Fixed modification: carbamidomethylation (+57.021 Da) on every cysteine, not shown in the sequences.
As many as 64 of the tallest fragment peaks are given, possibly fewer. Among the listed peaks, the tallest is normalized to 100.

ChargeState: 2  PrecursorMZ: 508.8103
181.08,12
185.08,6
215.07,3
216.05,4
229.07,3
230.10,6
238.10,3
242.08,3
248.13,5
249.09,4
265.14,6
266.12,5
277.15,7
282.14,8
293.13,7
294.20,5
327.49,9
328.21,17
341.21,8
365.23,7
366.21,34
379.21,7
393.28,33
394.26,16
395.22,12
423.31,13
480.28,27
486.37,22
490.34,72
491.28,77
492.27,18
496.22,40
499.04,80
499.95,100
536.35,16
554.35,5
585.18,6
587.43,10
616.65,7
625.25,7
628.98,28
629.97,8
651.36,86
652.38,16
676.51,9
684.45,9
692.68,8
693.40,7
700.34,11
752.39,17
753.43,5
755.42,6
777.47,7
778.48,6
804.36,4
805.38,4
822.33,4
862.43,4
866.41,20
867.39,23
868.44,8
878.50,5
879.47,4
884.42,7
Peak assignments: 499.95 -> precursor-H2O^2 | 651.36 -> b5 | 366.21 -> y3 | 866.41 -> b7 | 752.39 -> b6 | 536.35 -> b4 | 652.38 -> b5+i | 423.31 -> b3 | 282.14 -> a2 | 293.13 -> b2-NH3 | 265.14 -> y2 | 753.43 -> b6+i | 248.13 -> y2-NH3
Ranking:
1. R[Label:13C(6)]FLLDTNK[Label:2H(4)] (almost certain)
Molecular formula: C39[13C]6H71[2H]4N13O13
Precursor mass error: +0.1 ppm
Backbone bonds with an ion: 5 of 7
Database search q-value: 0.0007
Protein match: DNA replication licensing factor MCM6 (MCM6, Q14566)
Observed mass: 1015.606 Da

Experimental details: The sample analysed here came from Homo sapiens. Recorded for this sample: strain: 293T; material: cell lysate; extract: streptavidin affinity purification. Enzyme: trypsin. Recorded on LTQ Orbitrap Velos. The fragment scans are low resolution (about ±0.5 m/z).